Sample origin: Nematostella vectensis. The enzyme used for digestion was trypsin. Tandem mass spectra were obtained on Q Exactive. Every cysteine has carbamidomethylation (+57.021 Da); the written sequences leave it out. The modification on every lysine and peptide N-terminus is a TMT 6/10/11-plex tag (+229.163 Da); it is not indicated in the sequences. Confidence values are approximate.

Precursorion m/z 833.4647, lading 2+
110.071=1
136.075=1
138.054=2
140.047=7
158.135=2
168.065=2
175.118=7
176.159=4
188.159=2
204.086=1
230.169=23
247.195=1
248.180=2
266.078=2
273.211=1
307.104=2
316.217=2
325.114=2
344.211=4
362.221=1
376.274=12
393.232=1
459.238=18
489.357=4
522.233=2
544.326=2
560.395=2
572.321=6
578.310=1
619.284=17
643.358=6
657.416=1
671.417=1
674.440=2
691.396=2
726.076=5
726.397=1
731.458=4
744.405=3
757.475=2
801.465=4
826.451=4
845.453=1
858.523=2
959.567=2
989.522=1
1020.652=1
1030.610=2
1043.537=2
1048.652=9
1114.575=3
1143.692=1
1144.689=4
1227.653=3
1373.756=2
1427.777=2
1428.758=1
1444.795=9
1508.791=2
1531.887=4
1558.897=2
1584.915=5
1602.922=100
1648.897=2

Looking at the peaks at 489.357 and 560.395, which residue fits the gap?
With a residue mass of 71.037, alanine (A) matches the gap of 71.038.

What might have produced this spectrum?
NDLATTM[+15.9949]NALK 99%

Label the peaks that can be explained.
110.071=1 [?]
136.075=1 [?]
138.054=2 [?]
140.047=7 [?]
158.135=2 [?]
168.065=2 [?]
175.118=7 [?]
176.159=4 [?]
188.159=2 [?]
204.086=1 [?]
230.169=23 [tag ion]
247.195=1 [?]
248.180=2 [?]
266.078=2 [?]
273.211=1 [?]
307.104=2 [?]
316.217=2 [a1]
325.114=2 [?]
344.211=4 [b1]
362.221=1 [?]
376.274=12 [y1]
393.232=1 [?]
459.238=18 [b2]
489.357=4 [y2]
522.233=2 [?]
544.326=2 [a3]
560.395=2 [y3]
572.321=6 [b3]
578.310=1 [?]
619.284=17 [?]
643.358=6 [b4]
657.416=1 [y4-NH3]
671.417=1 [?]
674.440=2 [y4]
691.396=2 [?]
726.076=5 [?]
726.397=1 [b5-H2O]
731.458=4 [?]
744.405=3 [b5]
757.475=2 [y5-CH4SO]
801.465=4 [precursor-CH4SO 2+]
826.451=4 [?]
845.453=1 [b6]
858.523=2 [y6-CH4SO]
959.567=2 [y7-CH4SO]
989.522=1 [?]
1020.652=1 [?]
1030.610=2 [y8-CH4SO]
1043.537=2 [?]
1048.652=9 [?]
1114.575=3 [?]
1143.692=1 [y9-CH4SO]
1144.689=4 [?]
1227.653=3 [?]
1373.756=2 [?]
1427.777=2 [?]
1428.758=1 [?]
1444.795=9 [?]
1508.791=2 [?]
1531.887=4 [?]
1558.897=2 [?]
1584.915=5 [?]
1602.922=100 [?]
1648.897=2 [?]

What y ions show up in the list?
y1, y2, y3 and y4.

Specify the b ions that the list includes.
b1, b2, b3, b4, b5 and b6.